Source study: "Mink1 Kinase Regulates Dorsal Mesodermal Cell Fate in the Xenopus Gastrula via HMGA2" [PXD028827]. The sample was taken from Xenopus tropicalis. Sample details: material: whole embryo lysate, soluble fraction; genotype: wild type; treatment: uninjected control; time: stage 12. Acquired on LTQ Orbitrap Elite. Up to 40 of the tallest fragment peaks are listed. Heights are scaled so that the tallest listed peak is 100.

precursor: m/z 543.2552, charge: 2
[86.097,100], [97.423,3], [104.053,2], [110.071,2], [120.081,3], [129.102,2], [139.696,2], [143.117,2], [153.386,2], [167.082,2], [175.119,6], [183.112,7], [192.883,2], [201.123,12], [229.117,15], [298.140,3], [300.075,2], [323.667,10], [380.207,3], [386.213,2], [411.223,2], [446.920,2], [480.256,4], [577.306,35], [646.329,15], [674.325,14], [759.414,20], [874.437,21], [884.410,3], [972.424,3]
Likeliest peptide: IDIS(ph)PSAFR
Probability: 99%
Modifications: phosphorylation on S4 | Calculated monoisotopic mass: 1084.4954 Da | Mass error: +0.4 ppm | Bonds covered: 5 of 8 | Precursor neutral mass: 1084.496 Da | Order taken from the database: I3-S4, S6-F8
Labelled peaks: 86.097 imm(L/I), 120.081 imm(F), 175.119 y1, 201.123 a2, 229.117 b2, 323.667 y6-H3PO4(2+), 380.207 y7-H3PO4(2+), 411.223 b4-H3PO4, 480.256 y4, 577.306 y5, 646.329 y6-H3PO4, 759.414 y7-H3PO4, 874.437 y8-H3PO4, 972.424 y8